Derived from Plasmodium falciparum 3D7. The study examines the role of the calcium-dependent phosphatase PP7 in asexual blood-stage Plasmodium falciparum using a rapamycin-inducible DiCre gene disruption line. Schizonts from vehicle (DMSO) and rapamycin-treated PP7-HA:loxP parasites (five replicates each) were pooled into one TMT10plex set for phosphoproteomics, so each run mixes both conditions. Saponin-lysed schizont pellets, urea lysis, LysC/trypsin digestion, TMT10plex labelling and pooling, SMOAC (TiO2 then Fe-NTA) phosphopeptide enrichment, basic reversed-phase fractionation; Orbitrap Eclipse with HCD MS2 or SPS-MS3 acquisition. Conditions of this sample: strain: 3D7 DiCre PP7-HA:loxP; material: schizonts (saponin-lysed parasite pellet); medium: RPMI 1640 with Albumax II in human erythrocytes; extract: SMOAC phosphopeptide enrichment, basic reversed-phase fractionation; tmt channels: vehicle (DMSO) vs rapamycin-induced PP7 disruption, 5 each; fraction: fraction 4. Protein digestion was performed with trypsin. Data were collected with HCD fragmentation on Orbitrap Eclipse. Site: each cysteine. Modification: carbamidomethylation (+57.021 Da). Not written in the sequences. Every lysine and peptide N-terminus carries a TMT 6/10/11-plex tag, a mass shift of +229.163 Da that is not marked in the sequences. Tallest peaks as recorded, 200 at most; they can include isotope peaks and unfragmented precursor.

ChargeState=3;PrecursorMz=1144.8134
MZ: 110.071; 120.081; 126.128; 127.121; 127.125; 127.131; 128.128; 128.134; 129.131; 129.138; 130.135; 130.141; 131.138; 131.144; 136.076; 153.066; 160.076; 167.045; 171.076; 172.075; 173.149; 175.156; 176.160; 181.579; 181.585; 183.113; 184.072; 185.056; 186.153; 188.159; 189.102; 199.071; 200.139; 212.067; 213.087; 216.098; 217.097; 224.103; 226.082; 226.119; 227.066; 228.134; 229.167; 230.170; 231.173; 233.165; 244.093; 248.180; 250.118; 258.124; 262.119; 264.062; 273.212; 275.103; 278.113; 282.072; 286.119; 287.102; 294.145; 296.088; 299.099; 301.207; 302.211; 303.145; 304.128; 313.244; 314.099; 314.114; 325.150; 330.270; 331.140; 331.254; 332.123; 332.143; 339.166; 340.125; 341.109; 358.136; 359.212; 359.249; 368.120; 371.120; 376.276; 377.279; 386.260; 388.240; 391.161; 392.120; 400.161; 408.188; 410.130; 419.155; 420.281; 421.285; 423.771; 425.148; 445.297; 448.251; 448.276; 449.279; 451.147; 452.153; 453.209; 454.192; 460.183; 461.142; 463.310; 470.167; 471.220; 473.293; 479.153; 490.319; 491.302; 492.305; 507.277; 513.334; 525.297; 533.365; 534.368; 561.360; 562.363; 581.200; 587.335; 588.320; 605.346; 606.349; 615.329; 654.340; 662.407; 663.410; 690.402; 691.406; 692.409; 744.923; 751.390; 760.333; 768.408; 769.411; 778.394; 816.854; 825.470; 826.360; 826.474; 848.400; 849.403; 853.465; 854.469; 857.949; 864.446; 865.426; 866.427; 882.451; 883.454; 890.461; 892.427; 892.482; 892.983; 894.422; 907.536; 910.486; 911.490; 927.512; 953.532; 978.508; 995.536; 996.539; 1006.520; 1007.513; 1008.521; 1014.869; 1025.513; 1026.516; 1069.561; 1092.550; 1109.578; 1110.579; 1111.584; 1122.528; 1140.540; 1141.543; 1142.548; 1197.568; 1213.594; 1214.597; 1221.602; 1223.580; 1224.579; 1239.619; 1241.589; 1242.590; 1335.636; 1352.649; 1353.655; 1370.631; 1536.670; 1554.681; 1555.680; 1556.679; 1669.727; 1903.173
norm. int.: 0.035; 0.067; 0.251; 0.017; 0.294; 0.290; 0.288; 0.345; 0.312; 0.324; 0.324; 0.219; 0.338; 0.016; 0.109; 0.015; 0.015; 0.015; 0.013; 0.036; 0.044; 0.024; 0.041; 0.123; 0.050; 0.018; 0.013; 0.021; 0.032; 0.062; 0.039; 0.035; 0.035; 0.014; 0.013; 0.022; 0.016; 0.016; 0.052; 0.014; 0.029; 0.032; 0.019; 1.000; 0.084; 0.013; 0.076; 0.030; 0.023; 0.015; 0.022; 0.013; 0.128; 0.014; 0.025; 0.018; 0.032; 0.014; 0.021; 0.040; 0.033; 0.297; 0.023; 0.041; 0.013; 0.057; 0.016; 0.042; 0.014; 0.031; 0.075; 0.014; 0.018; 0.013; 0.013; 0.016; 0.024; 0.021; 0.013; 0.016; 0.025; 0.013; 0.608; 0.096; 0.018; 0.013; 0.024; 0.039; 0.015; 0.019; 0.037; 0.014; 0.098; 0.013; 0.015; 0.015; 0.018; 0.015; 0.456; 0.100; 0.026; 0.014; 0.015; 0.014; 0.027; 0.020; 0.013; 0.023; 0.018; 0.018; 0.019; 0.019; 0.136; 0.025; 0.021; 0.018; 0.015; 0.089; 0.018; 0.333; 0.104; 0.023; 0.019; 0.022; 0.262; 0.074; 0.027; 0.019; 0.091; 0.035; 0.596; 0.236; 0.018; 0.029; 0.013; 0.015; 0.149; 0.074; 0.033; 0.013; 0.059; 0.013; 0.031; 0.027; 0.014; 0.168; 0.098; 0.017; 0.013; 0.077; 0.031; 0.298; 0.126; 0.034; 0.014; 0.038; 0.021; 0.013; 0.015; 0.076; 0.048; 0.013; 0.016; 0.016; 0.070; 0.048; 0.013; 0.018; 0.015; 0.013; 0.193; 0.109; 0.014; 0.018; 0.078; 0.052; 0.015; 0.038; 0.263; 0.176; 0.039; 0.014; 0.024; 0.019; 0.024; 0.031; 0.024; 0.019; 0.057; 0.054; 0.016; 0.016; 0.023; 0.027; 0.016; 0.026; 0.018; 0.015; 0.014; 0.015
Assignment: AFLEYGDDTES[Phospho]DNS[Phospho]FNENINYNDK (0.99)
Molecular formula: C136[13C]8H210N32[15N]2O59P2 | Precursor mass error: +0.6 ppm | Explained intensity: 83% | Bonds covered: 17 of 23 | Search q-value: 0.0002 | Protein match: Uncharacterized protein (PF3D7_1354900, Q8IDF2) | Residues: 127-150 | Taxon: Plasmodium falciparum | Residues whose order the peaks leave open: S11-E17
Peak identities:
* 376.28 = y1+ +K
* 491.30 = y2+ +D
* 605.35 = y3+ +N
* 768.41 = y4+ +Y
* 882.45 = y5+ +N
* 995.54 = y6+ +I
* 1109.58 = y7+ +N
* 301.21 = b1+ +A
* 448.28 = b2+ +F
* 561.36 = b3+ +L
* 690.40 = b4+ +E
* 853.47 = b5+ +Y
* 910.49 = b6+ +G
* 1025.51 = b7+ +D
* 1140.54 = b8+ +D
* 1241.59 = b9+ +T
* 1370.63 = b10+ +E
* 359.25 = y1-NH3+
* 473.29 = y2-H2O+
* 587.34 = y3-H2O+
* 588.32 = y3-NH3+
* 864.45 = y5-H2O+
* 865.43 = y5-NH3+
* 978.51 = y6-NH3+
* 1092.55 = y7-NH3+
* 1221.60 = y8-NH3+
* 1335.64 = y9-NH3+
* 892.48 = b6-H2O+
* 1122.53 = b8-H2O+
* 1223.58 = b9-H2O+
* 1554.68 = b12-H3PO4+
* 273.21 = a1+
* 420.28 = a2+
* 533.37 = a3+
* 662.41 = a4+
* 825.47 = a5+
* 1213.59 = a9+
* 200.14 = internal-NI-CO
* 216.10 = internal-NE-CO
* 226.08 = internal-NE-H2O
* 228.13 = internal-NI
* 244.09 = internal-NE
* 250.12 = internal-NY-CO
* 262.12 = internal-FN
* 278.11 = internal-NY
* 340.13 = internal-NEN-H2O
* 358.14 = internal-NEN
* 391.16 = internal-FNE
* 451.15 = internal-YGDD
* 471.22 = internal-NENI
* 120.08 = Imm-F
* 136.08 = Imm-Y
* 230.17 = tag ion
* 126.13 = reporter ion
* 127.12 = reporter ion
* 127.13 = reporter ion
* 127.13 = reporter ion
* 128.13 = reporter ion
* 128.13 = reporter ion
* 129.13 = reporter ion
* 129.14 = reporter ion
* 130.14 = reporter ion
* 130.14 = reporter ion
* 131.14 = reporter ion
* 131.14 = reporter ion
* 231.17 = tag ion isotope
* 302.21 = b1+ isotope
* 377.28 = y1+ isotope
* 421.29 = a2+ isotope
* 449.28 = b2+ isotope
* 452.15 = internal-YGDD isotope
* 492.31 = y2+ isotope
* 534.37 = a3+ isotope
* 562.36 = b3+ isotope
* 606.35 = y3+ isotope
* 663.41 = a4+ isotope
* 691.41 = b4+ isotope
* 692.41 = b4+ 2nd isotope
* 769.41 = y4+ isotope
* 826.47 = a5+ isotope
* 854.47 = b5+ isotope
* 866.43 = y5-NH3+ isotope
* 883.45 = y5+ isotope
* 911.49 = b6+ isotope
* 996.54 = y6+ isotope
* 1026.52 = b7+ isotope
* 1110.58 = y7+ isotope
* 1111.58 = y7+ 2nd isotope
* 1141.54 = b8+ isotope
* 1142.55 = b8+ 2nd isotope
* 1214.60 = a9+ isotope
* 1224.58 = b9-H2O+ isotope
* 1242.59 = b9+ isotope
* 1555.68 = b12-H3PO4+ isotope
* 1556.68 = b12-H3PO4+ 2nd isotope